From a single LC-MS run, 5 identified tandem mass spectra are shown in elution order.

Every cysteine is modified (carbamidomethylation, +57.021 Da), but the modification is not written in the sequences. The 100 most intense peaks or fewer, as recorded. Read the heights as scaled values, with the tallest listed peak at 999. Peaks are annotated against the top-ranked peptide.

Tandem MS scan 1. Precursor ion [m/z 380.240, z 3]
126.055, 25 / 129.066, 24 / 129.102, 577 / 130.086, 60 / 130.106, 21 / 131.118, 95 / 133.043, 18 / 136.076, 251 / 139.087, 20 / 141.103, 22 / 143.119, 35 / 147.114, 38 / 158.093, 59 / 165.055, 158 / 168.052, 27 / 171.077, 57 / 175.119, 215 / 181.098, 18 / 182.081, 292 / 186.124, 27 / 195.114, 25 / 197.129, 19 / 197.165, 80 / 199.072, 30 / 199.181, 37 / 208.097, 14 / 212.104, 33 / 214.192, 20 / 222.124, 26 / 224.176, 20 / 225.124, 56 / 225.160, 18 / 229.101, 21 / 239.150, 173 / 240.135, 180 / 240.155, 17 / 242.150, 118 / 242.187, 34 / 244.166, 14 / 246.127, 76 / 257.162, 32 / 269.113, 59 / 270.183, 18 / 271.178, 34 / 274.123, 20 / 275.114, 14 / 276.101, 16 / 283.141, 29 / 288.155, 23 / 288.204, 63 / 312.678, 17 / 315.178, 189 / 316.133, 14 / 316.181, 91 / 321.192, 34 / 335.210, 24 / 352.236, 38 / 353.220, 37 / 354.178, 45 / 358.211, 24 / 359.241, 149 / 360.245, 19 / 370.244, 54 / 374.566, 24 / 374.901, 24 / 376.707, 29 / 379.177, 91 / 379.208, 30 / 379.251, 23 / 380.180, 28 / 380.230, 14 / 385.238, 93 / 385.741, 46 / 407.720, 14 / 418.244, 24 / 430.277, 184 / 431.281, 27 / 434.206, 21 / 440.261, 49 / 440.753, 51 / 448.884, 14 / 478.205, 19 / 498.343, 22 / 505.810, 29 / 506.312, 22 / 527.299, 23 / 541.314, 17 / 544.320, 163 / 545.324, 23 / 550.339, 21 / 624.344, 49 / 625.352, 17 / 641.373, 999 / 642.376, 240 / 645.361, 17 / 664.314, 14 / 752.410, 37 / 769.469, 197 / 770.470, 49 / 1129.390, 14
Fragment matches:
y1-NH3	158.093
y1	175.119
internal-PN	212.104
a2	214.192
b2-H2O	224.176
b2-NH3	225.160
internal-LQ	242.150
b2	242.187
y7 3+	257.162
y2-NH3	271.178
internal-PNA	283.141
y2	288.204
y6-NH3 2+	312.678
y6 2+	321.192
b3-H2O	352.236
b3-NH3	353.220
internal-PNAA	354.178
y3	359.241
y3 isotope	360.245
b3	370.244
parent-NH3 3+	374.566
parent-NH3 3+ isotope	374.901
y7 2+	385.238
y7 2+ isotope	385.741
y4	430.277
y4 isotope	431.281
y8-NH3 2+	440.753
b4	498.343
y9 2+	505.810
y9 2+ isotope	506.312
y5-NH3	527.299
y5	544.320
y5 isotope	545.324
y6-NH3	624.344
y6-NH3 isotope	625.352
y6	641.373
y6 isotope	642.376
y7	769.469
y7 isotope	770.470
Interpretation: KLQKPNAAIR 0.99
PTMs: none
Monoisotopic mass: 1137.6982 Da
Explained intensity: 49%

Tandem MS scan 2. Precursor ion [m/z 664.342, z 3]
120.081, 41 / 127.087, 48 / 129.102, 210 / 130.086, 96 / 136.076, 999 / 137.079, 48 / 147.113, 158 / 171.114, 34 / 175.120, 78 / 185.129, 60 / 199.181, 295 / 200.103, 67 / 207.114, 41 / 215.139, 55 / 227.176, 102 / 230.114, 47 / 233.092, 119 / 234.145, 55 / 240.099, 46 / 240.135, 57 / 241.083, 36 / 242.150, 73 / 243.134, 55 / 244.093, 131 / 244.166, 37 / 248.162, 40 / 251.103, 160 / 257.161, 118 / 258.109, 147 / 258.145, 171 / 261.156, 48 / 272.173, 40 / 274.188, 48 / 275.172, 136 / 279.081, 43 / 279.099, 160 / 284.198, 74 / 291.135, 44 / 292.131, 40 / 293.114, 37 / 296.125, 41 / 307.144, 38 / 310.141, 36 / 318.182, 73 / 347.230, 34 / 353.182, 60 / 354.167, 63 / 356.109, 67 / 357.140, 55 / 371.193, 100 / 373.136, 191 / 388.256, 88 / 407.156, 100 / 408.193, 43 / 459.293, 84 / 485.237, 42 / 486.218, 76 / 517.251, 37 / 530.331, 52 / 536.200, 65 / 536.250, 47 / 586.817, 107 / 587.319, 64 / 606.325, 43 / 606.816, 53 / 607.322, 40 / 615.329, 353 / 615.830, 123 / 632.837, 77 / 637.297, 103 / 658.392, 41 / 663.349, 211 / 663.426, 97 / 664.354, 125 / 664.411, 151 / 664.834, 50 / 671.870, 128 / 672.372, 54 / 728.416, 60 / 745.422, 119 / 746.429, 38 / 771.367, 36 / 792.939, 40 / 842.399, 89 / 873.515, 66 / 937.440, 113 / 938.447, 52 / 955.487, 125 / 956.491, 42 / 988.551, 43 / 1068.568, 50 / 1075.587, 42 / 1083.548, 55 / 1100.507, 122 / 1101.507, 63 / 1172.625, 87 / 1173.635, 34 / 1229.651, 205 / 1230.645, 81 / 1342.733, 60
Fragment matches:
y1-H2O	129.102
y1-NH3	130.086
Y immonium	136.076
Y immonium isotope	137.079
y1	147.113
internal-LG	171.114
internal-AL	185.129
internal-LL-CO	199.181
internal-QA	200.103
internal-EL-CO	215.139
internal-LL	227.176
internal-QE-CO	230.114
internal-QE-H2O	240.099
internal-LQ	242.150
internal-EL	243.134
internal-DQ	244.093
a2	251.103
y2-H2O	257.161
internal-QE	258.109
y2-NH3	258.145
y2	275.172
b2	279.099
internal-LLG	284.198
internal-QEL-H2O	353.182
internal-GPSD	357.140
internal-QEL	371.193
internal-DQE	373.136
y3	388.256
b3	407.156
y4	459.293
internal-DQEL	486.218
y5	530.331
b4	536.200
y11 2+	586.817
y11 2+ isotope	587.319
y12-H2O 2+	606.325
y12-NH3 2+	606.816
y12-NH3 2+ isotope	607.322
y12 2+	615.329
y12 2+ isotope	615.830
y6	658.392
y13 2+	671.870
y13 2+ isotope	672.372
y14 2+	728.416
y7	745.422
y7 isotope	746.429
y15 2+	792.939
y8	873.515
y9	988.551
y10	1075.587
y11	1172.625
y11 isotope	1173.635
y12	1229.651
y12 isotope	1230.645
y13	1342.733
Interpretation: YDQELLGPSDKSQAALQK 0.99
PTMs: none
Monoisotopic mass: 1990.0007 Da
Explained intensity: 68%
Protein match: MICOS complex subunit MIC13 (MICOS13, Q5XKP0)
Protein positions: 26-43

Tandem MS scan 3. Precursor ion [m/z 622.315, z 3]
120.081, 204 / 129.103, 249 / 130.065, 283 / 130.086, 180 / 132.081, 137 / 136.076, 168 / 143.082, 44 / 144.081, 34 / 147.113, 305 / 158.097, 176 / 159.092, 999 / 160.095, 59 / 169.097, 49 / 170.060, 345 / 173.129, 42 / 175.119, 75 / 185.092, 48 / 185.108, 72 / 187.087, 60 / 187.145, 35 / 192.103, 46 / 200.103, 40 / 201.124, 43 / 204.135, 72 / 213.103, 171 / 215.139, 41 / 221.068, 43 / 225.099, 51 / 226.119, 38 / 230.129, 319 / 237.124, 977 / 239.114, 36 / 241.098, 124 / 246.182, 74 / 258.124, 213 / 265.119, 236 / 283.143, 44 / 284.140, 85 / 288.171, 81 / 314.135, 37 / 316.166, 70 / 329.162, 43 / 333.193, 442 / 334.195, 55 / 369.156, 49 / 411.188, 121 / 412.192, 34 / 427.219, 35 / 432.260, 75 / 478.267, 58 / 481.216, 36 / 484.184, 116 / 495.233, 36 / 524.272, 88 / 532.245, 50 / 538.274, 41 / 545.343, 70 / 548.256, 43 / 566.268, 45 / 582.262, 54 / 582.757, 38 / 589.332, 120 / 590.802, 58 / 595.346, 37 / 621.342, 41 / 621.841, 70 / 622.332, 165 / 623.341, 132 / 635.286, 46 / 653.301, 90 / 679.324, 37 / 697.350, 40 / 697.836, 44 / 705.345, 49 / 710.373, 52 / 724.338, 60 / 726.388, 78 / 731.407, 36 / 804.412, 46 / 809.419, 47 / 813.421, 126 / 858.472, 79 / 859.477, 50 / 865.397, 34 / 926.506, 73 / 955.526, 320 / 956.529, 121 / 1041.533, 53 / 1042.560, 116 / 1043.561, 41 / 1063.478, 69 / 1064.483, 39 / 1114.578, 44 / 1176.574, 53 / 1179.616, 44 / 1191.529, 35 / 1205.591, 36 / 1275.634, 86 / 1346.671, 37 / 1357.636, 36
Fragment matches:
y1-H2O	129.103
y1-NH3	130.086
y1	147.113
W immonium	159.092
W immonium isotope	160.095
internal-AAG	200.103
a2	230.129
b2	258.124
internal-PTD	314.135
y2-NH3	316.166
b3	329.162
y2	333.193
y2 isotope	334.195
internal-PPTD	411.188
internal-PPTD isotope	412.192
internal-PTDL	427.219
y3	432.260
y8 2+	478.267
b11-H2O 2+	495.233
internal-PPTDL	524.272
y4	545.343
internal-PPTDLV	623.341
y16 2+	804.412
y7	858.472
y7 isotope	859.477
y8	955.526
y8 isotope	956.529
y9	1042.560
y9 isotope	1043.561
y10	1179.616
Interpretation: WAAGAGATHSPPTDLVWK 0.99
PTMs: none
Monoisotopic mass: 1863.9268 Da
Explained intensity: 42%
Protein match: Prelamin-A/C (LMNA, P02545)
Protein positions: 498-515

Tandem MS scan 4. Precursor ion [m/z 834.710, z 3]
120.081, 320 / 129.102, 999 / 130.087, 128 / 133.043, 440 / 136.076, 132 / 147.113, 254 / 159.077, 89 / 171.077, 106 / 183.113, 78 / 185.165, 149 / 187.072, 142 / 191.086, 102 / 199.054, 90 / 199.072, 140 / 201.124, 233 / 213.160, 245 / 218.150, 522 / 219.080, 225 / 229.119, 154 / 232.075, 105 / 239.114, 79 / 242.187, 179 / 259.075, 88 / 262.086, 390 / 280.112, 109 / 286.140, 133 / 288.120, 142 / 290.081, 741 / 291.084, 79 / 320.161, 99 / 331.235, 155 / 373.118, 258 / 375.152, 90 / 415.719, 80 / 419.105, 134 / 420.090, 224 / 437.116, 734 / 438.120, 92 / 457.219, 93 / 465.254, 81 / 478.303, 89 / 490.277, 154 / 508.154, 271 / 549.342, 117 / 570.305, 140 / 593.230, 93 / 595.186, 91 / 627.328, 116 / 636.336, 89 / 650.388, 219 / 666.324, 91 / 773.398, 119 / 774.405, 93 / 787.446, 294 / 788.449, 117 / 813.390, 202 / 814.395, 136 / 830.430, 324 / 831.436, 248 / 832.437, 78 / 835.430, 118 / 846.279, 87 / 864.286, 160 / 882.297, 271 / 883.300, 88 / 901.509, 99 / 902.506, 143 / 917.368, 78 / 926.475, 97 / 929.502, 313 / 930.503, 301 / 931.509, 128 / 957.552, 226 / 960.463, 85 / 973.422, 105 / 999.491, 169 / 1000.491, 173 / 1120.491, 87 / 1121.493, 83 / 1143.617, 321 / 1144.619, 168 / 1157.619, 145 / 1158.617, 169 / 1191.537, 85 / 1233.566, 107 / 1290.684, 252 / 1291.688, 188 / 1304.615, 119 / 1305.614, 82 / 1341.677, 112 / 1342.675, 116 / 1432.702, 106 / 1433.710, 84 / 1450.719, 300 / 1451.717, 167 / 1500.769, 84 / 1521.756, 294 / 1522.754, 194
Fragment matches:
F immonium	120.081
a1	133.043
internal-AS	159.077
internal-GE	187.072
internal-M(+15.99)A-CO	191.086
y2-NH3	201.124
y2	218.150
internal-M(+15.99)A	219.080
internal-EV	229.119
internal-AC	232.075
internal-HT	239.114
internal-LK	242.187
a2	262.086
internal-GEV	286.140
internal-TGE	288.120
b2	290.081
b2 isotope	291.084
internal-TAF	320.161
y3	331.235
b3-CH4SO	373.118
internal-STGE	375.152
b3-H2O	419.105
b3	437.116
b3 isotope	438.120
internal-HTAF	457.219
y4	478.303
b4	508.154
y5	549.342
b5	595.186
y6	650.388
y7	787.446
y7 isotope	788.449
b8-H2O	864.286
b8	882.297
b8 isotope	883.300
b9-CH4SO	917.368
y9	957.552
y11	1143.617
y11 isotope	1144.619
y12	1290.684
y12 isotope	1291.688
y13-H2O	1432.702
y13-H2O isotope	1433.710
y13	1450.719
y13 isotope	1451.717
y14	1521.756
y14 isotope	1522.754
Interpretation: CEM(+15.99)ASTGEVACFGEGIHTAFLKA 0.99
PTMs: oxidation on M3
Monoisotopic mass: 2501.1025 Da
Explained intensity: 56%
Protein match: Carbamoyl-phosphate synthase [ammonia], mitochondrial (CPS1, P31327)
Protein positions: 1327-1349

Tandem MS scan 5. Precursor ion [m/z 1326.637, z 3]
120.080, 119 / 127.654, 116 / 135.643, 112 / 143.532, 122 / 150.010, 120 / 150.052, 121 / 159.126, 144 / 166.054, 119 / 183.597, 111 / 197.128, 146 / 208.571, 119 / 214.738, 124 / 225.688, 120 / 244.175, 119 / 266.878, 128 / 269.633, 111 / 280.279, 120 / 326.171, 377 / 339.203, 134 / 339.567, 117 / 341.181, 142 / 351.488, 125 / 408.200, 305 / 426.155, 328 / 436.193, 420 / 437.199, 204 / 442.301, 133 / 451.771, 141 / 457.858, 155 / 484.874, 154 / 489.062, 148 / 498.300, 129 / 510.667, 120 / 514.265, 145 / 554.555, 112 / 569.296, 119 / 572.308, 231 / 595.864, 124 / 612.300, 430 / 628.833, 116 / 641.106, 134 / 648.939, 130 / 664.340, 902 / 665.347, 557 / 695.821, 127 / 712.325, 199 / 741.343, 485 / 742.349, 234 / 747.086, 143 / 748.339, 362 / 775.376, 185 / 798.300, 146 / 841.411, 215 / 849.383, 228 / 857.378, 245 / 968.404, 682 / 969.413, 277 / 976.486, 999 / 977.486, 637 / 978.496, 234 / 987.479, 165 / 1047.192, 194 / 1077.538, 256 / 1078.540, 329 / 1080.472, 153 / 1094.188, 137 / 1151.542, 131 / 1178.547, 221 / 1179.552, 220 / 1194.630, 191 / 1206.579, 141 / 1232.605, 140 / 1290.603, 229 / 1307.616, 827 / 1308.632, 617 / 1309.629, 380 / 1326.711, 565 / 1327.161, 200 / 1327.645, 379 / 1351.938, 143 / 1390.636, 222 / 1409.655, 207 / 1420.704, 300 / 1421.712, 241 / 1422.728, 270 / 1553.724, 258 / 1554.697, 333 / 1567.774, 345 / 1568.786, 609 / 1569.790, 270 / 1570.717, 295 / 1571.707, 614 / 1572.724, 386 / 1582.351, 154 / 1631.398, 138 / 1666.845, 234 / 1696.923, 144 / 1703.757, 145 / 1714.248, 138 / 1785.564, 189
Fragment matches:
F immonium	120.080
internal-PVE	326.171
internal-QPL	339.203
internal-SGPV	341.181
internal-HCQ	426.155
internal-PNSH	436.193
internal-PNSH isotope	437.199
internal-PVEVF	572.308
y6	664.340
y6 isotope	665.347
b12-NH3 2+	695.821
y7-NH3	775.376
b8	968.404
b8 isotope	969.413
y9	976.486
y9 isotope	977.486
y9 2nd isotope	978.496
y10	1077.538
y10 isotope	1078.540
b10	1178.547
b10 isotope	1179.552
y11	1206.579
y12-NH3	1290.603
y12	1307.616
b12-NH3	1390.636
y13	1420.704
y13 isotope	1421.712
y14	1567.774
y14 isotope	1568.786
y14 2nd isotope	1569.790
b13	1570.717
b13 isotope	1571.707
b13 2nd isotope	1572.724
y15	1666.845
Interpretation: GIGEWHCQPLQTYPSSSGPVEVFITETPSQPNSHPI picked at isotope +1 0.90
PTMs: only the fixed ones
Monoisotopic mass: 3975.8738 Da
Explained intensity: 50%
Protein match: Fibronectin (FN1, P02751)
Protein positions: 593-628

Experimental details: The biological material was derived from Homo sapiens. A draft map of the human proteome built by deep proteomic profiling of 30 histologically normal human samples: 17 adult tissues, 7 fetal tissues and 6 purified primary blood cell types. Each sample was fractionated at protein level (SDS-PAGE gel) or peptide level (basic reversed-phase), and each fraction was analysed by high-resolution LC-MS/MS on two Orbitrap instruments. The sample: clinical group: histologically normal; time: fetal; material: liver; extract: basic reversed-phase peptide fractionation; method: basic reversed-phase fractionation, LTQ Orbitrap Elite; fraction: 19. Ion dissociation was performed by HCD.